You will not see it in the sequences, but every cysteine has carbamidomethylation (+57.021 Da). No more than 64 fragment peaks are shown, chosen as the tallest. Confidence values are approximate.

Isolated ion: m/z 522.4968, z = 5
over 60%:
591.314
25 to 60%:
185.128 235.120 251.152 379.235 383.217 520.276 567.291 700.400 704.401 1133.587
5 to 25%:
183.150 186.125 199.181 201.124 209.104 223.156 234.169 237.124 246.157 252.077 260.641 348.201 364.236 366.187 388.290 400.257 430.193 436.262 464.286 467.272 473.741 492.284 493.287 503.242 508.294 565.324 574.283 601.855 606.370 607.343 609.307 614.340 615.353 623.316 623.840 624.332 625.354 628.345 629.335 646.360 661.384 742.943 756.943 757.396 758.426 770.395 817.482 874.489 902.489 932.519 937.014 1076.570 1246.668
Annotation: 246.16: y2 +AR, 383.22: y3 +H, 520.28: y4 +H, 260.64: y4++, 591.31: y5 +A, 704.40: y6 +I, 817.48: y7 +L, 932.52: y8 +D, 1076.57: y10 +GS, 1133.59: y11 +G, 567.29: y11++, 1246.67: y12 +I, 623.84: y12++, 492.28: b4, 646.36: b6 +PG, 625.35: b12++, 366.19: y3-NH3, 503.24: y4-NH3, 574.28: y5-NH3, 628.35: b6-H2O, 629.34: b6-NH3, 757.40: b8-NH3, 464.29: a4, 185.13: int. IA, 186.13: int. GK, 201.12: int. VT, 209.10: int. AH, 223.16: int. HI-CO, 235.12: int. PH, 251.15: int. HI, 364.24: int. HII
Possible sequences:
  KVTYPGAGKLPHIIGGSDLIAHHAR (prob. 99%)
Modifications: none | Molecular formula: C118H190N36O31 | Theoretical neutral mass: 2607.4398 Da | Error: +3.0 ppm | Backbone bonds with an ion: 13 of 24 | Protein match: Nibrin (NBN, O60934) | Location: 690-714 | Protein's organism: Homo sapiens | Neutral mass: 2607.448 Da | Order taken from the database: K1-Y4, P5-G6, A7-H12, G16-S17, A24-R25

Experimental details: Taxonomy: Homo sapiens. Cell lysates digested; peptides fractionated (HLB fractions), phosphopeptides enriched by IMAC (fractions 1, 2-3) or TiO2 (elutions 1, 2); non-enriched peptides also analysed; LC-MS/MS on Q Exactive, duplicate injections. Sample conditions: material: cultured colon cancer cells; method: Q Exactive LC-MS/MS. Digestion protease: trypsin. The method of fragmentation was HCD.